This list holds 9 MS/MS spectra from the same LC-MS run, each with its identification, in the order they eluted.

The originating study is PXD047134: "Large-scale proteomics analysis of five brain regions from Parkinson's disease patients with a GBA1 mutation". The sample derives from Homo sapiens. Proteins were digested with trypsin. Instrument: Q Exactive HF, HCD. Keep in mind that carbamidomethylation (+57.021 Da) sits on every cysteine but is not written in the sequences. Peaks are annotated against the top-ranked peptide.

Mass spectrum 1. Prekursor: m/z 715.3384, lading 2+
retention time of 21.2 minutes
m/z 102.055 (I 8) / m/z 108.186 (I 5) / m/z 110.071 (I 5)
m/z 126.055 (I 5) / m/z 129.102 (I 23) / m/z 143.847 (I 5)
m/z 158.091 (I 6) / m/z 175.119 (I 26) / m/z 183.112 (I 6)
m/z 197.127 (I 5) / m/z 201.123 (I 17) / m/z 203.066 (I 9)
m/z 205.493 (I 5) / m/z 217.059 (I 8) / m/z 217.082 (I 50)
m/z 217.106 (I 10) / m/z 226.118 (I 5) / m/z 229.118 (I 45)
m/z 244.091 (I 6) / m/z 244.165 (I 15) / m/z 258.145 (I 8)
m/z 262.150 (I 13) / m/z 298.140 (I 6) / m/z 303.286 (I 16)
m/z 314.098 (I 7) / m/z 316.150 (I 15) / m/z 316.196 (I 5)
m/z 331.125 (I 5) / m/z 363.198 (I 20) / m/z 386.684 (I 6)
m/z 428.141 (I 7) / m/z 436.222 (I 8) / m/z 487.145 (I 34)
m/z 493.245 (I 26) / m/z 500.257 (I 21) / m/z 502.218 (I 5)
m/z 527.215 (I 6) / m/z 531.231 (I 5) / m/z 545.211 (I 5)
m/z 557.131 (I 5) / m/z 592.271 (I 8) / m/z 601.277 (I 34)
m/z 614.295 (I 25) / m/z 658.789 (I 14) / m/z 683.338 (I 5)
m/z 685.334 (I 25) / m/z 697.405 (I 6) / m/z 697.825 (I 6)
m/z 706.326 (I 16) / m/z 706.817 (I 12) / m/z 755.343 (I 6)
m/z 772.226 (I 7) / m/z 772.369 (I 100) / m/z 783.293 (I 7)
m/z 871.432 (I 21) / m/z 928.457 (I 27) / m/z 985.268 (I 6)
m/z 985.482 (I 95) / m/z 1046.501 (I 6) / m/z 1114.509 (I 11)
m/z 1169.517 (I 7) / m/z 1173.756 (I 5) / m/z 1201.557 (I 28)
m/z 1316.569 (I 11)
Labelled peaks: 175.119 -> y_1, 262.150 -> y_2, 363.198 -> y_3, 500.257 -> y_4, 614.295 -> y_5, 685.334 -> y_6, 772.369 -> y_7, 386.684 -> y_7++, 871.432 -> y_8, 436.222 -> y_8++, 928.457 -> y_9, 985.482 -> y_10, 493.245 -> y_10++, 1114.509 -> y_11, 1201.557 -> y_12, 601.277 -> y_12++, 1316.569 -> y_13, 658.789 -> y_13++, 229.118 -> b_2, 316.150 -> b_3, 502.218 -> b_5, 158.091 -> y_1-NH3, 755.343 -> y_7-NH3, 592.271 -> y_12-H2O++, 298.140 -> b_3-H2O, 201.123 -> a_2, 706.326 -> precursor-H2O++, 706.817 -> precursor-NH3++, 203.066 -> internal DS, 217.082 -> internal SE, 244.091 -> internal EGG, 258.145 -> internal VSA, 331.125 -> internal SEGG, 102.055 -> imm. E, 110.071 -> imm. H
Best match: IDSEGGVSANHTSR - almost certain, 99%
From protein: Peroxisomal multifunctional enzyme type 2 (HSD17B4, P51659); Location: 302-315; Order taken from the database: none

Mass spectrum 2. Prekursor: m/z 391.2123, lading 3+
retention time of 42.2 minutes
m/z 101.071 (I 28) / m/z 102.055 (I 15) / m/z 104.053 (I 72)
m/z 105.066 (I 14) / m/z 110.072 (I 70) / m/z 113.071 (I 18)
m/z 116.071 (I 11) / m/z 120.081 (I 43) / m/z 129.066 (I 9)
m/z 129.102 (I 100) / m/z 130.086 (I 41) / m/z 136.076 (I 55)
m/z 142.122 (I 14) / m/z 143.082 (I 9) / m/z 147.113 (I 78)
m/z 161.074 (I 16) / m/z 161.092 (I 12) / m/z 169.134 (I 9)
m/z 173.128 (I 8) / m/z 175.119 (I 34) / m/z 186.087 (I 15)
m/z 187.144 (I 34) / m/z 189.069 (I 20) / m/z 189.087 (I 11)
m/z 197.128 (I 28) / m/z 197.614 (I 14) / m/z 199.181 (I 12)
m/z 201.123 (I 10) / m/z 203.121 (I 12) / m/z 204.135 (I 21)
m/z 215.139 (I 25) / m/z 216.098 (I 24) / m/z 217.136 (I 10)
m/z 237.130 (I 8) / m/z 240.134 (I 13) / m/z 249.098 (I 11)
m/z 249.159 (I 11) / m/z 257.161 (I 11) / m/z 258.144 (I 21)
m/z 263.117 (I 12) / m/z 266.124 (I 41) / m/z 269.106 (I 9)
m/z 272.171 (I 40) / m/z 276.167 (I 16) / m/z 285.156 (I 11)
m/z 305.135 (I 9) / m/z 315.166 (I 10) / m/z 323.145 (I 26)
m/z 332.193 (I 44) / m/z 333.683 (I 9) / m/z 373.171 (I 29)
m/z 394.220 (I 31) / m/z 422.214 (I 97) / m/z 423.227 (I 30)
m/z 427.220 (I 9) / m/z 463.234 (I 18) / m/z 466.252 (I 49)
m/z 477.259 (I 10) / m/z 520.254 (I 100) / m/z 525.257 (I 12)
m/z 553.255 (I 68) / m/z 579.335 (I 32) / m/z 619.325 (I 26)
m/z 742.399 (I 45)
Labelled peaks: 175.119 -> y_1, 272.171 -> y_2, 466.252 -> y_4, 579.335 -> y_5, 742.399 -> y_6, 215.139 -> b_2, 427.220 -> y_7-NH3++, 197.128 -> b_2-H2O, 187.144 -> a_2, 101.071 -> imm. Q, 110.072 -> imm. H, 136.076 -> imm. Y
Best match: ITSQYLGHPR - almost certain, 99%
From protein: AMP deaminase 3 (AMPD3, Q01432); Location: 176-185; Order taken from the database: I1-T2, S3-Q4, G7-H8

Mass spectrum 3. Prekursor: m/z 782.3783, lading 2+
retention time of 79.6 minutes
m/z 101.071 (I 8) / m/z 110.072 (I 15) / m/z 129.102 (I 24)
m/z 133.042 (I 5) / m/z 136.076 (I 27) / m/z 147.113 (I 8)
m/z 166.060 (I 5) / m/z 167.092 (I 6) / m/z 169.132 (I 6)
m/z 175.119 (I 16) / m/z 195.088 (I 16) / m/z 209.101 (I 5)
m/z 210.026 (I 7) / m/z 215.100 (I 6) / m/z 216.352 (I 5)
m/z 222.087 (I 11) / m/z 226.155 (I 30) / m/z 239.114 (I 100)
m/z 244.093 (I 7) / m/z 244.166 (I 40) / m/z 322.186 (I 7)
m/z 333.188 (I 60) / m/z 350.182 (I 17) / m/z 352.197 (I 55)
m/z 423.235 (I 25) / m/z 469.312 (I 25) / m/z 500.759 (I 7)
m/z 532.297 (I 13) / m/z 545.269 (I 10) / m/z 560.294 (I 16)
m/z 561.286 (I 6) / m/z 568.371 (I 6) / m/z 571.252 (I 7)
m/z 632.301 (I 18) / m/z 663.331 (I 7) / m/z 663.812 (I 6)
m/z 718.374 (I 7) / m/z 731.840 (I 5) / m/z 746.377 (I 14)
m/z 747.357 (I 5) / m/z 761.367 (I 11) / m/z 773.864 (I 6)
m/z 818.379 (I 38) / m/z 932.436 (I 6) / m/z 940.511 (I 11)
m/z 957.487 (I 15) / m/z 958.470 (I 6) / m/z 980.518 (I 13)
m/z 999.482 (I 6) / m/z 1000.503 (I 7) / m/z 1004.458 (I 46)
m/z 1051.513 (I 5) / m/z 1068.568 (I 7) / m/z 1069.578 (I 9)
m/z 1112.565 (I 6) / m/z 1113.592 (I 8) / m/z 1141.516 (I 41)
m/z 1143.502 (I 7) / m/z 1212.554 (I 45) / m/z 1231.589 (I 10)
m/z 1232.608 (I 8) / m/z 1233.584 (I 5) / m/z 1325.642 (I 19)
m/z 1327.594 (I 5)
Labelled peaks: 175.119 -> y_1, 333.188 -> y_3, 545.269 -> y_5, 632.301 -> y_6, 818.379 -> y_7, 1004.458 -> y_8, 1141.516 -> y_9, 1212.554 -> y_10, 1325.642 -> y_11, 663.331 -> y_11++, 239.114 -> b_2, 352.197 -> b_3, 423.235 -> b_4, 560.294 -> b_5, 746.377 -> b_6, 532.297 -> a_5, 718.374 -> a_6, 773.864 -> precursor-NH3++, 209.101 -> internal AH, 322.186 -> internal HIA, 110.072 -> imm. H
Best match: THIAHWWSPDGTR - almost certain, 99%
From protein: A-type potassium channel modulatory protein DPP6 (DPP6, P42658); Location: 300-312; Order taken from the database: T1-H2, P9-D10, G11-T12

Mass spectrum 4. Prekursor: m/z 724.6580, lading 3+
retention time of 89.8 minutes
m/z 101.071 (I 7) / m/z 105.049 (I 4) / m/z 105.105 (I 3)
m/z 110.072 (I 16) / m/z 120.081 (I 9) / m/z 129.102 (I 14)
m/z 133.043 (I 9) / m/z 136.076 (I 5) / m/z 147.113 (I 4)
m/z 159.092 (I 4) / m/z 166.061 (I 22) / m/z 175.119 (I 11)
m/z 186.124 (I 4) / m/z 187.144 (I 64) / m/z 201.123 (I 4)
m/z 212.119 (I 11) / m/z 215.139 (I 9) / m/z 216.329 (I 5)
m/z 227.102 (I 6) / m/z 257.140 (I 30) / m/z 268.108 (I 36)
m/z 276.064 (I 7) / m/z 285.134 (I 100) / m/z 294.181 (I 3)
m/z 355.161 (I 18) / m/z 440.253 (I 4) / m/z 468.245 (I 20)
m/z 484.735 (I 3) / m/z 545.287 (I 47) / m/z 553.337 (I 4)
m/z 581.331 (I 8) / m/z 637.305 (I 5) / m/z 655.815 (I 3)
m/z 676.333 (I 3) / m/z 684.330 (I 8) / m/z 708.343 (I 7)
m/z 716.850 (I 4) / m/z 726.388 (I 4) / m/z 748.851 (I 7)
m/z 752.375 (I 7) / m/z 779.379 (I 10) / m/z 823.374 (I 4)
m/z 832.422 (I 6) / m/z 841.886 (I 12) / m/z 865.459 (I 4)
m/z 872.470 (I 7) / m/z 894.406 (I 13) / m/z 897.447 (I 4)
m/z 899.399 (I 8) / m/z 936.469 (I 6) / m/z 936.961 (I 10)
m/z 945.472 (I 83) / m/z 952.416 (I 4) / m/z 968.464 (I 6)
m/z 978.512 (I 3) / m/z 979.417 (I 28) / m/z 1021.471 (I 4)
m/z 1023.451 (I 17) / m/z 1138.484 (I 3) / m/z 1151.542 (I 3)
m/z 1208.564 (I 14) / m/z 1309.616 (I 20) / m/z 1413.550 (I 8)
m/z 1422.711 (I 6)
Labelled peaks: 175.119 -> y_1, 545.287 -> y_4, 968.464 -> y_8, 484.735 -> y_8++, 655.815 -> y_11++, 684.330 -> y_12++, 748.851 -> y_13++, 841.886 -> y_14++, 899.399 -> y_15++, 979.417 -> y_16++, 215.139 -> b_2, 187.144 -> a_2, 133.043 -> imm. C(cam), 159.092 -> imm. W
Best match: TICDWEGGREPPNDPCLR - almost certain, 99%
From protein: Cytoplasmic FMR1-interacting protein 2 (CYFIP2, Q96F07); Location: 516-533; Order taken from the database: T1-I2, G8-E10, P11-D14, P15-L17

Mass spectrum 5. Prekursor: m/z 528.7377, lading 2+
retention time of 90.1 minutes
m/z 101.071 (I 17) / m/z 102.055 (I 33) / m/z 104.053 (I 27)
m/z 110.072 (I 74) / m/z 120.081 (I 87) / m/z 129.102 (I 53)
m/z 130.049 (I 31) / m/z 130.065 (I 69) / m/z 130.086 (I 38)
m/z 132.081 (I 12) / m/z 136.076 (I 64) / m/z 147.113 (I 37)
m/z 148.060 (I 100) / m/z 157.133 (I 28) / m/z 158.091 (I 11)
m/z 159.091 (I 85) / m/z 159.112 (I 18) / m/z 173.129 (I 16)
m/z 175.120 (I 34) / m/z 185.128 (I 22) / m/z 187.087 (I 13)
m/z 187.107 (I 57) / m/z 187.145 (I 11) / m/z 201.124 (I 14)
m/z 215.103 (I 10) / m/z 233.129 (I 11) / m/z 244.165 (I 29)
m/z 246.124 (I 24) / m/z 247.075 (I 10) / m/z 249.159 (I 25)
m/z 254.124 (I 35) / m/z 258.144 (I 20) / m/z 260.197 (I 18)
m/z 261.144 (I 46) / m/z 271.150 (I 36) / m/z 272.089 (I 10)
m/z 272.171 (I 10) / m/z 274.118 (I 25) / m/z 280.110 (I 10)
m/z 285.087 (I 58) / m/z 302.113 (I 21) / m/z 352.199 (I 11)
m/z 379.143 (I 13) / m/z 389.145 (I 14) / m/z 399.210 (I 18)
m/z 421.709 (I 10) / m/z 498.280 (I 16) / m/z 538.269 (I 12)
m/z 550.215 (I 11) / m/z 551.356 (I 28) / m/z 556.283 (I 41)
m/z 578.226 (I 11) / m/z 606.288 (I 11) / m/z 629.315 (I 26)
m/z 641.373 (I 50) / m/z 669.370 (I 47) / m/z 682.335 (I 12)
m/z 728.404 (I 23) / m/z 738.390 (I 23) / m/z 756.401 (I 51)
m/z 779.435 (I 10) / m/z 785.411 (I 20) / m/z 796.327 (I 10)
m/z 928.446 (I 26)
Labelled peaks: 148.060 -> y_1, 261.144 -> y_2, 187.107 -> b_2, 578.226 -> b_6, 796.327 -> b_8, 130.049 -> y_1-H2O, 159.112 -> a_2, 102.055 -> imm. E, 120.081 -> imm. F
Best match: VSSGSCFALE - highly likely, 90%
From protein: Mitochondrial carrier homolog 1 (MTCH1, Q9NZJ7); Location: 380-389; Order taken from the database: V1-S2, S3-C6, F7-A8
Likely co-fragmented peptide: LAQENGWGVMVSHR, charge 3, m/z 528.60; its peaks: 175.120 -> y_1, 185.128 -> b_2, 399.210 -> y_3, 498.280 -> y_4, 629.315 -> y_5, 785.411 -> y_7

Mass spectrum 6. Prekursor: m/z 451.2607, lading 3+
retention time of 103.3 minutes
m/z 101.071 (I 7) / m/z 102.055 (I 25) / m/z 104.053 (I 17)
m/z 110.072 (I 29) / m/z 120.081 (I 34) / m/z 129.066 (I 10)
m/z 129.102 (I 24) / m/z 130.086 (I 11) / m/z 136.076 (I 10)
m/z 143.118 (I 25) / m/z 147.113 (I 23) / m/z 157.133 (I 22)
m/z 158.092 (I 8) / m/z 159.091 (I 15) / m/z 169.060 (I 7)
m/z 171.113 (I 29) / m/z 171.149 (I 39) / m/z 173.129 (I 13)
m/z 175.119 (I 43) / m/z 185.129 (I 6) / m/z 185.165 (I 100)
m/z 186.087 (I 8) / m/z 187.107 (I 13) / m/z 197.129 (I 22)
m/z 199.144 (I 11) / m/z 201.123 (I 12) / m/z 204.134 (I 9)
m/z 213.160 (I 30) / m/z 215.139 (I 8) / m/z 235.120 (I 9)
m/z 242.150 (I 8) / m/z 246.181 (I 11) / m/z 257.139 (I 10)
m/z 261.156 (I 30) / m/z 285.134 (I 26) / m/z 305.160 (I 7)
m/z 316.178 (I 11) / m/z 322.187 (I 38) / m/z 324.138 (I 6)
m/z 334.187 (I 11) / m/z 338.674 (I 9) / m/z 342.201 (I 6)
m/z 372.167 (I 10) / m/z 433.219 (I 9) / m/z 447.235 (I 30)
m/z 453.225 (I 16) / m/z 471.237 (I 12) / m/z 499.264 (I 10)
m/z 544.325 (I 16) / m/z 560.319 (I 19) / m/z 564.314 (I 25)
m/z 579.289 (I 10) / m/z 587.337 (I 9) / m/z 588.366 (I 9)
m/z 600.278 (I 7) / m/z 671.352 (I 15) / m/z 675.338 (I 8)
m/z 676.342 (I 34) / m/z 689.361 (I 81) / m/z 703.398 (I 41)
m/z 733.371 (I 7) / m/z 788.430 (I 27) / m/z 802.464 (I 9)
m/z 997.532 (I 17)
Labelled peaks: 147.113 -> y_1, 246.181 -> y_2, 997.532 -> y_9, 171.113 -> b_2, 242.150 -> b_3, 129.102 -> y_1-H2O, 130.086 -> y_1-NH3, 143.118 -> a_2, 102.055 -> imm. E, 110.072 -> imm. H
Best match: VAALGSDLHIEVK - highly likely, 90%
From protein: Butyrophilin subfamily 3 member A3 (BTN3A3, O00478); Location: 143-155; Order taken from the database: V1-A2, G5-E11
Likely co-fragmented peptide: HFSVEGQLEFR, charge 3, m/z 450.23; its peaks: 175.119 -> y_1, 285.134 -> b_2, 322.187 -> y_2, 372.167 -> b_3, 471.237 -> b_4, 564.314 -> y_4, 600.278 -> b_5

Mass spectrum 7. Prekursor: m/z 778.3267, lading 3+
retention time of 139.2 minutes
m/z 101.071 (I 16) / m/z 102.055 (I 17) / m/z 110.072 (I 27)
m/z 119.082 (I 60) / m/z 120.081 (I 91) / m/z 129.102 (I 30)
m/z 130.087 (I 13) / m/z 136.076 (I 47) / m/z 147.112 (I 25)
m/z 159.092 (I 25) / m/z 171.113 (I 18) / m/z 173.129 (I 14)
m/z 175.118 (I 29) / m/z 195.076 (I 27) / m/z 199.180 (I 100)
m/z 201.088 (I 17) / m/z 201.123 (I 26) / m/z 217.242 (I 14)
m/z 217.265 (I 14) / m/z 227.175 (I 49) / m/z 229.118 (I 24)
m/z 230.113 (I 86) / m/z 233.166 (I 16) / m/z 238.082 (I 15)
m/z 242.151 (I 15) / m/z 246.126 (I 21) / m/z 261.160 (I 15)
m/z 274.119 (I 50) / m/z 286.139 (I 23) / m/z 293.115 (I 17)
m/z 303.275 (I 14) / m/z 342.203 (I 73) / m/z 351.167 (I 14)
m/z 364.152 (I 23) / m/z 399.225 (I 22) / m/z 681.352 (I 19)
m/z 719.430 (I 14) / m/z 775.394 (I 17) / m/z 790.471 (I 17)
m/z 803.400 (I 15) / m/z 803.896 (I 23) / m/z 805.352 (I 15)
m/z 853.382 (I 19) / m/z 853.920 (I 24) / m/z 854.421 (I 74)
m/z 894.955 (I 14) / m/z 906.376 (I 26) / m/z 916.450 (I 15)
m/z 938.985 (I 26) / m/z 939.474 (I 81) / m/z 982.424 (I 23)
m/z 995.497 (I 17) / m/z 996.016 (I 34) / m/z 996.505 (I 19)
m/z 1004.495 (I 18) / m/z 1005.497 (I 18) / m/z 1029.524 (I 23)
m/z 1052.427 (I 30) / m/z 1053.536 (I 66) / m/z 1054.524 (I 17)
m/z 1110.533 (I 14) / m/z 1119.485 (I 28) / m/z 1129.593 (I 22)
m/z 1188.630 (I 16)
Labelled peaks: 175.118 -> y_1, 853.382 -> y_6, 982.424 -> y_7, 1119.485 -> y_8, 906.376 -> y_15++, 1052.427 -> y_17++, 230.113 -> b_2, 101.071 -> imm. Q, 102.055 -> imm. E, 110.072 -> imm. H, 136.076 -> imm. Y, 159.092 -> imm. W
Best match: TQYEAMASSNMHEAEEWYR - highly likely, 90%
From protein: Glial fibrillary acidic protein (GFAP, P14136); Location: 240-258; Order taken from the database: T1-Q2, Y3-E4, A5-M11, A14-Y18

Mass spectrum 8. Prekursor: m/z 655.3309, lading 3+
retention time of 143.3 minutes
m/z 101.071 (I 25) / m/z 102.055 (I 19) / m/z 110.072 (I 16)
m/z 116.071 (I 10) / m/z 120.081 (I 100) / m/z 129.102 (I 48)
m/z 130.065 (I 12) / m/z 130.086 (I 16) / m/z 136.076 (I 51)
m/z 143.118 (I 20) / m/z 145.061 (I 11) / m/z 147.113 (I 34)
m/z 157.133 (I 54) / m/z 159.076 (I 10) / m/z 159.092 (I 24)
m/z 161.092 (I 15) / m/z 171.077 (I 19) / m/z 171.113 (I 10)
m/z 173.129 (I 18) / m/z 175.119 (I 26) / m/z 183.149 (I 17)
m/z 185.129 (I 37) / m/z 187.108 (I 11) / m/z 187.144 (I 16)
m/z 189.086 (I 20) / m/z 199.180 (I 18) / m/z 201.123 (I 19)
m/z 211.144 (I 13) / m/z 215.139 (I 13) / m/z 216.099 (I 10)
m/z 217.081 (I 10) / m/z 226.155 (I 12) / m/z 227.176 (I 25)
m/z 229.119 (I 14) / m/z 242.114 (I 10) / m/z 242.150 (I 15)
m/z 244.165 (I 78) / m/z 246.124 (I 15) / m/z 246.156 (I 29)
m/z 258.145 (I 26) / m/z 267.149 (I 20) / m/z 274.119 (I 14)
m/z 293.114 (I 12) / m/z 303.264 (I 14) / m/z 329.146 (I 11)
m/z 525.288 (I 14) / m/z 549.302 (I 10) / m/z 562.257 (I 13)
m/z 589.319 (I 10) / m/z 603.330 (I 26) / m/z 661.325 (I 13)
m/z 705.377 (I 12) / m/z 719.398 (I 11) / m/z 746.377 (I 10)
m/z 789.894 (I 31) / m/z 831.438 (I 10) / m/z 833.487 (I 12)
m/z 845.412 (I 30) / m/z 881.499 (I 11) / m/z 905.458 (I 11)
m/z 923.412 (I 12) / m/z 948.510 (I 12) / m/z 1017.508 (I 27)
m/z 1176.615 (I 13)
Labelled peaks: 147.113 -> y_1, 244.165 -> y_2, 833.487 -> y_7, 948.510 -> y_8, 1176.615 -> y_10, 746.377 -> y_12++, 789.894 -> y_13++, 145.061 -> b_2, 258.145 -> b_3, 129.102 -> y_1-H2O, 130.086 -> y_1-NH3, 226.155 -> y_2-H2O, 845.412 -> y_14-NH3++, 101.071 -> imm. Q, 102.055 -> imm. E, 120.081 -> imm. F, 159.092 -> imm. W
Best match: SGLQSWEDIDKLNSFPK - almost certain, 99%
From protein: Tubulin-specific chaperone cofactor E-like protein (TBCEL, Q5QJ74); Location: 237-253; Order taken from the database: S1-G2, W6-E7, D8-I9, K11-F15

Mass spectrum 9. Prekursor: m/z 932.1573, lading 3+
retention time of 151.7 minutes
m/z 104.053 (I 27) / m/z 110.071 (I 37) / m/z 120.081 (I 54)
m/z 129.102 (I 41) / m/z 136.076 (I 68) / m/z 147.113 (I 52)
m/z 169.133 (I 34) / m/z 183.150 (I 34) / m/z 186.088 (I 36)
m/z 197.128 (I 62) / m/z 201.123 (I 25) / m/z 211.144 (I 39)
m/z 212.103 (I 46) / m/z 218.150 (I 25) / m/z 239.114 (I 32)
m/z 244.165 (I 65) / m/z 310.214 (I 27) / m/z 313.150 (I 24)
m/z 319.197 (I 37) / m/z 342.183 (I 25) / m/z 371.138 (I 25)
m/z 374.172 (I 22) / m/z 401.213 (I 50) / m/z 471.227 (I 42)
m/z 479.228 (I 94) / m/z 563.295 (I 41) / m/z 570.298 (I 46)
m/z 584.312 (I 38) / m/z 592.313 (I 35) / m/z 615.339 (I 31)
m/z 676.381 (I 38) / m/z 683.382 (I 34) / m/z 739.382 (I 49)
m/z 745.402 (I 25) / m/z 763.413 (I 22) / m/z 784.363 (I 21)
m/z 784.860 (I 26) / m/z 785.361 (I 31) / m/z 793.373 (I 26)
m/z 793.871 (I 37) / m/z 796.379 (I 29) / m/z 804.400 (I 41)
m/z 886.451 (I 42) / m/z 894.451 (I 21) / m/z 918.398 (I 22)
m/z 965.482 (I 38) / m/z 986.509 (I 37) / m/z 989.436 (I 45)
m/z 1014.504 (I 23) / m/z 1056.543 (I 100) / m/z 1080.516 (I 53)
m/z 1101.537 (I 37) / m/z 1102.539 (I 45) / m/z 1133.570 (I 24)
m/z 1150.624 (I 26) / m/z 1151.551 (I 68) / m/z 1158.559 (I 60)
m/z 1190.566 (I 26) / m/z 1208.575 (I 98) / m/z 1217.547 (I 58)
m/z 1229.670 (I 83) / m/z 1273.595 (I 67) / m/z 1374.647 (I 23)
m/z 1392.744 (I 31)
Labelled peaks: 147.113 -> y_1, 244.165 -> y_2, 804.400 -> y_6, 1229.670 -> y_10, 615.339 -> y_10++, 1392.744 -> y_11, 1056.543 -> y_18++, 197.128 -> b_2, 310.214 -> b_3, 570.298 -> b_5, 683.382 -> b_6, 129.102 -> y_1-H2O, 169.133 -> a_2, 342.183 -> internal PIM, 374.172 -> internal IME, 471.227 -> internal PIME, 584.312 -> internal PIMEL, 104.053 -> imm. M, 110.071 -> imm. H, 136.076 -> imm. Y
Best match: VPIMELPTYTGSIYPTVKPYHYPK - highly likely, 90%
From protein: A-type potassium channel modulatory protein DPP6 (DPP6, P42658); Location: 323-346; Order taken from the database: V1-P2, M4-E5, P7-I13, P15-K18, P19-Y22